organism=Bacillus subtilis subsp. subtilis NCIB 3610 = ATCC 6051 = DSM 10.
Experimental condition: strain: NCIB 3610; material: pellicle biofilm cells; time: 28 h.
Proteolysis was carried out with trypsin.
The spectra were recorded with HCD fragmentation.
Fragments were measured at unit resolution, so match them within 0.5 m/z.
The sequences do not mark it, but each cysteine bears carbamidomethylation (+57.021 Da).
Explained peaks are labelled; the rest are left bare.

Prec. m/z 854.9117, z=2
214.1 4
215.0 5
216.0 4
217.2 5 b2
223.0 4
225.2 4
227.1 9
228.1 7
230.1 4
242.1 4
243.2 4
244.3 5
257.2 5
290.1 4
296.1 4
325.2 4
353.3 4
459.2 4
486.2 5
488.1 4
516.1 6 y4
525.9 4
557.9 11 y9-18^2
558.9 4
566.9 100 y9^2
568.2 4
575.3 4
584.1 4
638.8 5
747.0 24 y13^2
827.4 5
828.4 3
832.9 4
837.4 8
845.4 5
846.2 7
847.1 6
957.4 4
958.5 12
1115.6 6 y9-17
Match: TDTSGDPSFRELLDR
Assignment confidence: 90%
Modifications: none
Elemental formula: C71H113N21O28
Matched intensity: 48%
Cleavages seen: 3 of 14
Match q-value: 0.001
Taxon: Bacillus subtilis
Observed mass: 1707.809 Da
Order taken from the database: T1-D2, T3-D6, P7-E11, L12-R15